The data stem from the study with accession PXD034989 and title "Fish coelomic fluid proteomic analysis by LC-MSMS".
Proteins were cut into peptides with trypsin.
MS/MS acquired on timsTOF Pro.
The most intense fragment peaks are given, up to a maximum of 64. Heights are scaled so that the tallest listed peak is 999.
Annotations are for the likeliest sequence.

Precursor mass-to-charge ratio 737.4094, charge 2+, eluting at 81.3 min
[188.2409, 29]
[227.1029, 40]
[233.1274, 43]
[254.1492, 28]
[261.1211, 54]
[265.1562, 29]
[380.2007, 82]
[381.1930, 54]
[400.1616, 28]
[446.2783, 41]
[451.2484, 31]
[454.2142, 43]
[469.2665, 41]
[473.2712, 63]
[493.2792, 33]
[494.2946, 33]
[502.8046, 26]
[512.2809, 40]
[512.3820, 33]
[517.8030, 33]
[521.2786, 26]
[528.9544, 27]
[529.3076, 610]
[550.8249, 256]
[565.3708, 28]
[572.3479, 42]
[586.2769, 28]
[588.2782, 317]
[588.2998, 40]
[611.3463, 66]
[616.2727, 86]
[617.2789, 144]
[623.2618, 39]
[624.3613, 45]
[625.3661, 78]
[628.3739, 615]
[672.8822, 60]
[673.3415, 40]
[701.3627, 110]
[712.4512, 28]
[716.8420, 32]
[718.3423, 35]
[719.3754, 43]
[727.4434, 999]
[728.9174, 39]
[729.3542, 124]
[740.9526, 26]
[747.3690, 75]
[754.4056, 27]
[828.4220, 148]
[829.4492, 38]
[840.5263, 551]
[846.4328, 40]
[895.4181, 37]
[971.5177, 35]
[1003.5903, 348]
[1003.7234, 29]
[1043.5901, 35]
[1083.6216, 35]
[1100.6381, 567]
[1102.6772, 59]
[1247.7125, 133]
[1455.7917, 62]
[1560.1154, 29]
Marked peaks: 529.3076 y5 | 628.3739 y6 +V | 727.4434 y7 +V | 840.5263 y8 +I | 1003.5903 y9 +Y | 1100.6381 y10 +P | 550.8249 y10(2+) | 1247.7125 y11 +F | 624.3613 y11(2+) | 672.8822 y12(2+) +P | 227.1029 b2 +EP | 747.3690 b6 | 846.4328 b7 +V | 512.2809 y5-NH3 | 611.3463 y6-NH3 | 1083.6216 y10-NH3 | 616.2727 b5-H2O | 729.3542 b6-H2O | 828.4220 b7-H2O | 719.3754 a6 | 233.1274 int(PY-CO) | 254.1492 int(VPG) | 261.1211 int(PY) | 473.2712 int(PYIV)
Rank 1: EPFPYIVVPGVTR
Estimated probability: 99%
Modifications: none | Calculated mass: 1472.8028 Da | Precursor error: +1.0 ppm | Bonds covered: 8 of 12 | Measured neutral mass: 1472.804 Da | Residues the ladder does not order: P9-R13